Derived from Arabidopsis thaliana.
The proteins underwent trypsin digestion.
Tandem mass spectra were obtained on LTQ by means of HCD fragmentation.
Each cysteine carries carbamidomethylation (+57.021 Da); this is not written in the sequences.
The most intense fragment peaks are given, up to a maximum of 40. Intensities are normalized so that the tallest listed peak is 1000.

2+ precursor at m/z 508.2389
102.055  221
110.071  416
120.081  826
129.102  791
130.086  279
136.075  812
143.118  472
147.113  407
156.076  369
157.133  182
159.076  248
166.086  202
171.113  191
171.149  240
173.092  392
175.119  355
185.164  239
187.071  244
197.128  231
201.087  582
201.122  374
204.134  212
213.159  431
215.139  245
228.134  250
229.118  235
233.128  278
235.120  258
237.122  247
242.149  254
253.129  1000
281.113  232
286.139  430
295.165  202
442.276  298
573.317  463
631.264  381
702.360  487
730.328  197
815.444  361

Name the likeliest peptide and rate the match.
{"ADVVACFPH": "99%"}

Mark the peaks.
[(110.071, "imm(H)"), (120.081, "imm(F)"), (156.076, "y1"), (159.076, "a2"), (187.071, "b2"), (235.120, "y2-H2O"), (253.129, "y2"), (286.139, "b3"), (631.264, "y5"), (730.328, "y6")]

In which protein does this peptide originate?
Uncharacterized protein At2g23090 (At2g23090, O64818), residues 67 to 75.

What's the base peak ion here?
At m/z 253.129: y2, corresponding to the last 2 residues (PH), charge 1+.